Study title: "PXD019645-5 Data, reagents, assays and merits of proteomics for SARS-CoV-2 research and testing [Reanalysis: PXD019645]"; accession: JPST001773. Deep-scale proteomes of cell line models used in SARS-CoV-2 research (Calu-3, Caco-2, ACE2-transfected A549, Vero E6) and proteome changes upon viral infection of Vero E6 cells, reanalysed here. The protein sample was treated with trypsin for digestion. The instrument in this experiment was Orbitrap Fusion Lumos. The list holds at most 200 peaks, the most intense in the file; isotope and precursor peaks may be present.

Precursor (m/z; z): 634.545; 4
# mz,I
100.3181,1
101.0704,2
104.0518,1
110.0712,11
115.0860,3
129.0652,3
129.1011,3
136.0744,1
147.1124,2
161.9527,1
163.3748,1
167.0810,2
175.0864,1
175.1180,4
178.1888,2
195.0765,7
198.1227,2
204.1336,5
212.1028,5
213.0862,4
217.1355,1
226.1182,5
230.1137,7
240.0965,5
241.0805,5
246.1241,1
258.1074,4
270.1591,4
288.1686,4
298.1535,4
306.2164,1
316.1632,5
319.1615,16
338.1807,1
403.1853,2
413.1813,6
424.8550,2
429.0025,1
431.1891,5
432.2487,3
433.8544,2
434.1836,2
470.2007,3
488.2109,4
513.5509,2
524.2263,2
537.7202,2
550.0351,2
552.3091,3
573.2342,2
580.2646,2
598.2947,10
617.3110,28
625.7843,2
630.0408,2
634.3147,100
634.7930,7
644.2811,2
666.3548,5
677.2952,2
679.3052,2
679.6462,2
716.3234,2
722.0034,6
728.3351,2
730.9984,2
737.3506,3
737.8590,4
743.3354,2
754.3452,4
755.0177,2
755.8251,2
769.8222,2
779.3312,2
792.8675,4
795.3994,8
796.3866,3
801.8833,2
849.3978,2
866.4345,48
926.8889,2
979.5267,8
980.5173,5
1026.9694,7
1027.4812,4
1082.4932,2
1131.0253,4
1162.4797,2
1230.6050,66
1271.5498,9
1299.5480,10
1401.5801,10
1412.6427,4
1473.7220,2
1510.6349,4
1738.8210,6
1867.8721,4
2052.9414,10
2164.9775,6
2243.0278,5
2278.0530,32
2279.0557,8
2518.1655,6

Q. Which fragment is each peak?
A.
101.0704 → a1
110.0712 → imm. H
136.0744 → imm. Y
175.1180 → y1
198.1227 → internal-PQ-28
226.1182 → internal-PQ
230.1137 → a2
240.0965 → b2-18
241.0805 → b2-17
258.1074 → b2
338.1807 → y2
552.3091 → y4
630.0408 → p-18^4
666.3548 → y5
677.2952 → internal-PQGQEH
737.3506 → y13^2
737.8590 → y13^2 13C
769.8222 → b14-18^2
779.3312 → b7-18
792.8675 → y14-17^2
795.3994 → y6
849.3978 → y7-17
866.4345 → y7
926.8889 → b17-17^2
979.5267 → y8
1026.9694 → y18^2
1082.4932 → y19-17^2
1131.0253 → y20-17^2
1230.6050 → y10
1401.5801 → b13-18
1473.7220 → y13
1738.8210 → y15
1867.8721 → y16
2052.9414 → y18
2278.0530 → y20
2279.0557 → y20 13C

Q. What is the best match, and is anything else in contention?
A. QEPQGQEHQGGENHLAENTLYR (prob. 99%)

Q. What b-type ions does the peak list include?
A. b2.

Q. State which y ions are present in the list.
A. y1, y2, y4, y5, y6, y7, y8, y10, y13, y15, y16, y18 and y20.